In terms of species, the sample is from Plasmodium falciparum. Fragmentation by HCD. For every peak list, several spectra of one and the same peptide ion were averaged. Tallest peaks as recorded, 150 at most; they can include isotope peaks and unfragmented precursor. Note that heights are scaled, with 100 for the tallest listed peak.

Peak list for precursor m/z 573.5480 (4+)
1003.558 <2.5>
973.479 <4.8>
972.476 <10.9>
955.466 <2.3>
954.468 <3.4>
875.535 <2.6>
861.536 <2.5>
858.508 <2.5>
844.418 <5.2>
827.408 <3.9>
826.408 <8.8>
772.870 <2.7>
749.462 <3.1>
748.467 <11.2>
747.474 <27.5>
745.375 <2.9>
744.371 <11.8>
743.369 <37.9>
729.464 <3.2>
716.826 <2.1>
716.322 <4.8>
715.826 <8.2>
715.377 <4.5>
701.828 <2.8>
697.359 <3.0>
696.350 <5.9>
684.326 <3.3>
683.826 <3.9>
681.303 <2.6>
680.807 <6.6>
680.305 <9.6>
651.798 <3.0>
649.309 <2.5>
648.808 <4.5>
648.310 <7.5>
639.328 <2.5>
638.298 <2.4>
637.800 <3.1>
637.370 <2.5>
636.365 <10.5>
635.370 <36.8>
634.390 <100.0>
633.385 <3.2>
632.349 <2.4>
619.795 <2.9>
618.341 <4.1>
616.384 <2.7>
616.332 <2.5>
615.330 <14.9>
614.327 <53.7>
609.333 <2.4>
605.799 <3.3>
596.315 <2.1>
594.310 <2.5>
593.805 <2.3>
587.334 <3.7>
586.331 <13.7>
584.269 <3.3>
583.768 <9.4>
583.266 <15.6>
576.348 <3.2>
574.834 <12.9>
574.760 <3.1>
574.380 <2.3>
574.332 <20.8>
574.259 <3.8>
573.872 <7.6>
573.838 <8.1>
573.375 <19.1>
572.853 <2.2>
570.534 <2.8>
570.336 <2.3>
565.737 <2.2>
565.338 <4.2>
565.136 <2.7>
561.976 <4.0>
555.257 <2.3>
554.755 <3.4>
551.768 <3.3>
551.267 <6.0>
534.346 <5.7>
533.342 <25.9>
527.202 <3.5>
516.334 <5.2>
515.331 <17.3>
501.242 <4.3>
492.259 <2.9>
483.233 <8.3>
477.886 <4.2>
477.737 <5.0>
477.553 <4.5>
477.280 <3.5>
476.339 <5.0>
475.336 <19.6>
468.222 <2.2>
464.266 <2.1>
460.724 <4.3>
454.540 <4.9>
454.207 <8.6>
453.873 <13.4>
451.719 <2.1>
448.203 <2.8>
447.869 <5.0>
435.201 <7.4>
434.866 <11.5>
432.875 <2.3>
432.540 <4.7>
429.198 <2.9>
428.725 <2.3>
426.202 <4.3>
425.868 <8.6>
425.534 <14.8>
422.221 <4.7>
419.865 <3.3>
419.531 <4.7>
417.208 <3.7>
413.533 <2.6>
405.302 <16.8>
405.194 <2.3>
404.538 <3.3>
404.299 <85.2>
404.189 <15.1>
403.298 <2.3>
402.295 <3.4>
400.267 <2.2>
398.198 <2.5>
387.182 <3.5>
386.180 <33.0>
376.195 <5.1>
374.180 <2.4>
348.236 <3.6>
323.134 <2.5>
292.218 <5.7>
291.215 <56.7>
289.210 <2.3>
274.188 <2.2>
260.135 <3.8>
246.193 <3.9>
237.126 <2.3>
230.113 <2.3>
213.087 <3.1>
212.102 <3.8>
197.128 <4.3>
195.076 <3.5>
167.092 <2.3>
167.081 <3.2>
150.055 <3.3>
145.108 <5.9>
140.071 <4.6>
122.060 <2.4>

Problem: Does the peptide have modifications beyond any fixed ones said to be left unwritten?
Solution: Yes, specifically an iTRAQ 4-plex tag on the N-terminus, oxidation on M1, carbamidomethylation on C16 and an iTRAQ 4-plex tag on K19.

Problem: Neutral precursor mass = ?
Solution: 2290.163 Da, obtained as 4 × (m/z − 1.00728).

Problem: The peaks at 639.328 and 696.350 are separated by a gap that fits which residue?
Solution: The match is glycine (G): gap 57.022, residue mass 57.021.

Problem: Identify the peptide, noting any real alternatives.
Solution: [iTRAQ4plex]-M[Oxidation]SIFGHSMGGHGALIC[Carbamidomethyl]ALK[iTRAQ4plex] (confident, 99%)

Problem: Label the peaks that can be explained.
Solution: 291.215 (y1), 404.299 (y2), 475.336 (y3), 635.370 (y4), 861.536 (y6), 492.259 (b3), 639.328 (b4), 696.350 (b5), 417.208 (b6^2), 460.724 (b7^2), 554.755 (b9^2), 583.266 (b10^2), 651.798 (b11^2), 434.866 (b11^3), 680.305 (b12^2), 453.873 (b12^3), 715.826 (b13^2), 477.553 (b13^3), 274.188 (y1-NH3), 618.341 (y4-NH3), 632.349 (b5-CH4SO), 451.719 (b7-H2O^2), 464.266 (a3), 145.108 (cleaved tag), 292.218 (y1 iso1), 405.302 (y2 iso1), 435.201 (b11^3 iso1), 454.207 (b12^3 iso1), 454.540 (b12^3 iso2), 476.339 (y3 iso1), 477.886 (b13^3 iso1), 555.257 (b9^2 iso1), 583.768 (b10^2 iso1), 584.269 (b10^2 iso2), 636.365 (y4 iso1), 637.370 (y4 iso2), 680.807 (b12^2 iso1), 681.303 (b12^2 iso2), 697.359 (b5 iso1), 716.322 (b13^2 iso1), 716.826 (b13^2 iso2)